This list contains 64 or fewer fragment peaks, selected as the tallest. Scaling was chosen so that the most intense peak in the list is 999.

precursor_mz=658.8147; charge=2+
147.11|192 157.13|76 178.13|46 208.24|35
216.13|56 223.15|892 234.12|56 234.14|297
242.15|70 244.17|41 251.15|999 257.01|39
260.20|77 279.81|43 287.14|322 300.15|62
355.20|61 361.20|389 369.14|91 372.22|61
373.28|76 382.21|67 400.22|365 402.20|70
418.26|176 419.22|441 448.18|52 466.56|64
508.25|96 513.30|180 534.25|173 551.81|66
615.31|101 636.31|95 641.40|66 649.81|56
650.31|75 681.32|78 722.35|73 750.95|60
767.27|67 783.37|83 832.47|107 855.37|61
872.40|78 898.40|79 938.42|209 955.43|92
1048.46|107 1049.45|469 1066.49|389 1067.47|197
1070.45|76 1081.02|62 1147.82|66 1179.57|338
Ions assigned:
y1 147.11
y2-H2O 216.13
a2 223.15
y2 234.14
internal LQ 242.15
b2 251.15
b3-H2O 361.20
y4-NH3 402.20
y4 419.22
internal QFDG 448.18
b4 508.25
y5 534.25
b5 636.31
precursor-H2O²⁺ 649.81
precursor-NH3²⁺ 650.31
y6 681.32
b6 783.37
b7 898.40
y8 938.42
b8 955.43
y9-H2O 1048.46
y9-NH3 1049.45
y9 1066.49
y10 1179.57
Suggested sequence: HLQEQFDGQSK
Confidence in the match: confident, 99%
Other possibilities: nothing close
Elemental formula: C56H85N17O20 | Theoretical neutral mass: 1315.6157 Da | Precursor error: -0.6 ppm | Intensity explained: 66% | Backbone bonds with an ion: 10 of 10 | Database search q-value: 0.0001 | Protein match: Golgin B1 (Golgb1, G3V6A8) | Organism: Rattus norvegicus | Order taken from the database: none

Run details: Sampled organism(s): Rattus norvegicus. The study asks how the activated GLP-1 receptor in pancreatic beta cells links to mitochondrial remodelling. Anti-FLAG co-immunoprecipitates from rat INS-1 832/3 cells stably expressing SNAP/FLAG-tagged human GLP-1R were analysed by label-free LC-MS/MS to define receptor interactors under vehicle versus brief agonist stimulation. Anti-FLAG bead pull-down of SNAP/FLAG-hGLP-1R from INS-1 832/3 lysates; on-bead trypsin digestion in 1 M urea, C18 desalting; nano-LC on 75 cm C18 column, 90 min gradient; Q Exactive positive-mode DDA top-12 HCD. Experimental condition: material: beta cell line (insulinoma cells); extract: anti-FLAG co-immunoprecipitate, on-bead tryptic digest. Proteins were subjected to digestion with trypsin. Tandem mass spectra were obtained on Q Exactive by means of HCD fragmentation.